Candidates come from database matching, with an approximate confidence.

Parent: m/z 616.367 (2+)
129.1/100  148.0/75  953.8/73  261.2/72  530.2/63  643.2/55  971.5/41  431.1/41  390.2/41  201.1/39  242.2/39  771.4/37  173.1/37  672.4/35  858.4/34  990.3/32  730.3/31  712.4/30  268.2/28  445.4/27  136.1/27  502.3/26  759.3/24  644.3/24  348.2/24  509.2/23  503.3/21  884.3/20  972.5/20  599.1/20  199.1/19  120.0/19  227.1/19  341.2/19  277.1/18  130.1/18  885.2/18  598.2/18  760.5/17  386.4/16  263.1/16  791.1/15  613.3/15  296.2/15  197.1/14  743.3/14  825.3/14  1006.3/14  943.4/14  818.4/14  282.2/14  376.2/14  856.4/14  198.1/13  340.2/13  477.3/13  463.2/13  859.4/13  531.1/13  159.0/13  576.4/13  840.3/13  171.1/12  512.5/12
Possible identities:
1. KIPGIYVLSLE 0.99
PTMs: none | Elemental formula: C59H98N12O16 | Theoretical neutral mass: 1230.7224 Da | Cleavages seen: 7 of 10 | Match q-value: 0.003 | Protein's organism: Homo sapiens | Termini: one end was not made by the enzyme | Residues whose order the peaks leave open: K1-I2, P3-I5
Fragment assignments:
| m/z | ion |
|---|---|
| 148.0 | y1 |
| 261.2 | y2 |
| 971.5 | b9 |
| 242.2 | b2 |
| 771.4 | b7 |
| 672.4 | b6 |
| 136.1 | Y immonium |
| 348.2 | y3 |
| 509.2 | b5 |
| 818.4 | y7-H2O |

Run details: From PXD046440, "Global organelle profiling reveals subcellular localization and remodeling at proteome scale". The study covers Homo sapiens and Human coronavirus OC43. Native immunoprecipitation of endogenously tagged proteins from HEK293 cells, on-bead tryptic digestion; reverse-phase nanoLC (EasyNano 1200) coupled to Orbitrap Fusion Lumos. Experimental condition: strain: HEK293; material: cells. The digest was prepared with trypsin. The fragmentation method was HCD, and the measurements were made on Orbitrap Fusion Lumos. Low-resolution MS/MS; allow 0.5 m/z on fragment masses.